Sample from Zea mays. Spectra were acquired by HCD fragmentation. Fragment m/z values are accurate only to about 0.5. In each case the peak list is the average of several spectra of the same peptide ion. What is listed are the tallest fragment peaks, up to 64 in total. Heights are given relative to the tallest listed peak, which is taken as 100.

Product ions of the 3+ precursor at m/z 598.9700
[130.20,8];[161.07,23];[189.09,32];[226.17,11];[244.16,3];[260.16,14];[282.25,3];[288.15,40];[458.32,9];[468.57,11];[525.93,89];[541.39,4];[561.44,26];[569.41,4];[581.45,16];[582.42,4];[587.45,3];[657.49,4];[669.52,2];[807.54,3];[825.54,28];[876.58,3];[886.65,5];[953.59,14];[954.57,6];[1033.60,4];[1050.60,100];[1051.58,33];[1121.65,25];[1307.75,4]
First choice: GMVVTWAPQEDVLGHR
Reliability: near certain, 99%
PTMs: none; Chemical formula: C79H123N23O23S; Share of listed intensity explained: 90%; Cleavages seen: 9 of 15; Residues the ladder does not order: G1-M2, V4-T5, E10-D11, L13-R16
Peaks accounted for: 1050.60: y9 | 525.93: y9++ | 288.15: b3 | 1051.58: y9 iso1 | 189.09: b2 | 825.54: y7 | 561.44: y10++ | 1121.65: y10 | 161.07: a2 | 581.45: y5 | 953.59: y8 | 260.16: a3 | 468.57: y8-H2O++ | 954.57: y8 iso1 | 582.42: y5 iso1 | 1033.60: y9-NH3 | 1307.75: y11 | 541.39: b10-H2O++ | 657.49: b12++ | 807.54: y7-H2O